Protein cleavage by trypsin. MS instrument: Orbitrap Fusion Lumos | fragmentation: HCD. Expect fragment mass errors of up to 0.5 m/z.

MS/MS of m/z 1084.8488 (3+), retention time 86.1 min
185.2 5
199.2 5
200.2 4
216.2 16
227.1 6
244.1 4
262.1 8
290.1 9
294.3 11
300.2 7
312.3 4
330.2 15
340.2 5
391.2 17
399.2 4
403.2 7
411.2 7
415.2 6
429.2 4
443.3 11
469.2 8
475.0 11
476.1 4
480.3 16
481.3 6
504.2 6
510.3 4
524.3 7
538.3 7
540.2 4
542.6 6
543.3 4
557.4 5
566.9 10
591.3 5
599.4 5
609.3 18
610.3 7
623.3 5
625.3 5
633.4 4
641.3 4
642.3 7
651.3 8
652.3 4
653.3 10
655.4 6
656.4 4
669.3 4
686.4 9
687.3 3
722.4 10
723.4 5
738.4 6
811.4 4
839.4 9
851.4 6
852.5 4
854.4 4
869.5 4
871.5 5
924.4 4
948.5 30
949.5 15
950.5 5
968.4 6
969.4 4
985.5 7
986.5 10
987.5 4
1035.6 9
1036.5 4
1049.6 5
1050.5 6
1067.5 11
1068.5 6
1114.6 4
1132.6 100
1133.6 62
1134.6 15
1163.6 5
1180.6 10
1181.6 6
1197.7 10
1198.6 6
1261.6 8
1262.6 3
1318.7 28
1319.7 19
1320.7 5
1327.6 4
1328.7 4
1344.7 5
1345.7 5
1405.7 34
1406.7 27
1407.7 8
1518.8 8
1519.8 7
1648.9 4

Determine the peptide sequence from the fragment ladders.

Given a precursor m/z of 1084.8488 and a charge of 3+, the neutral mass equals 3251.525 Da.

y ladder from the C-terminus, baseline water + proton = 19.018:
y2 294.3: +275.3 = a gap that could be C(+57.02) + D, or F + K/Q, or K/Q + M(+15.99)
y3 480.3: +186.0 = W
y4 609.3: +129.0 = E
y5 722.4: +113.1 = L/I
y6 851.4: +129.0 = E
y7 948.5: +97.1 = P
y8 1035.6: +87.1 = S
y9 1132.6: +97.0 = P
y10 1261.6: +129.0 = E
y11 1318.7: +57.1 = G
y12 1405.7: +87.0 = S
y13 1518.8: +113.1 = L/I
Going from the last y ion to the whole peptide (MH+): 1733.7 = a gap of unknown composition

With a proton (1.007) as the starting point, the b ladder from the N-terminus reads:
b2 216.2: +215.2 = a gap that could be K/Q + S, or N + T
b3 330.2: +114.0 = N
b4 443.3: +113.1 = L/I
b5 557.4: +114.1 = N
b6 686.4: +129.0 = E
b8 871.5: +185.1 = a gap that could be A + N, or G + K/Q
b9 985.5: +114.0 = N
b11 1197.7: +212.2 = a gap that could be D + P, or L/I + V
b12 1344.7: +147.0 = F

The complement of y 1518.8 lies 390.0 from b 1344.7: a gap of unknown composition

Combined: [gap 215.2]NLNE[gap 185.1]N[gap 212.2]F[gap 390.0]LSGEPSPELEW[gap 275.3]. These steps give only the mass of each gap. Read L as L or I.

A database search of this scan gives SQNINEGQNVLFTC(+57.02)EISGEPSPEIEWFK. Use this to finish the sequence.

SQ accounts for the 215.2 gap (calc. 215.091).
GQ accounts for the 185.1 gap (calc. 185.080).
VL accounts for the 212.2 gap (calc. 212.152).
TC(+57.02)E accounts for the 390.0 gap (calc. 390.121).
FK accounts for the 275.3 gap (calc. 275.163).
Whole peptide: calculated 3251.508 Da, measured 3251.525.

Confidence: very high
Peak identities: {"y2": 294.3, "y3": 480.3, "y4": 609.3, "y5": 722.4, "y6": 851.4, "y7": 948.5, "y7++": 475.0, "y8": 1035.6, "y9": 1132.6, "y9++": 566.9, "y10": 1261.6, "y11": 1318.7, "y12": 1405.7, "y13": 1518.8, "b2": 216.2, "b3": 330.2, "b4": 443.3, "b5": 557.4, "b6": 686.4, "b8": 871.5, "b9": 985.5, "b11": 1197.7, "b12": 1344.7, "b16++": 924.4, "y9-H2O": 1114.6, "b2-NH3": 199.2, "b3-H2O": 312.3, "b6-NH3": 669.3, "b8-NH3": 854.4, "b10-NH3": 1067.5, "b11-NH3": 1180.6, "b12-NH3": 1327.6, "y3 13C": 481.3, "y4 13C": 610.3, "b6 13C": 687.3, "y5 13C": 723.4, "y6 13C": 852.5, "y7 13C": 949.5, "y8 13C": 1036.5, "b10-NH3 13C": 1068.5, "y9 13C": 1133.6, "b11-NH3 13C": 1181.6, "b11 13C": 1198.6, "y10 13C": 1262.6, "y11 13C": 1319.7, "b12-NH3 13C": 1328.7, "b12 13C": 1345.7, "y12 13C": 1406.7, "y13 13C": 1519.8}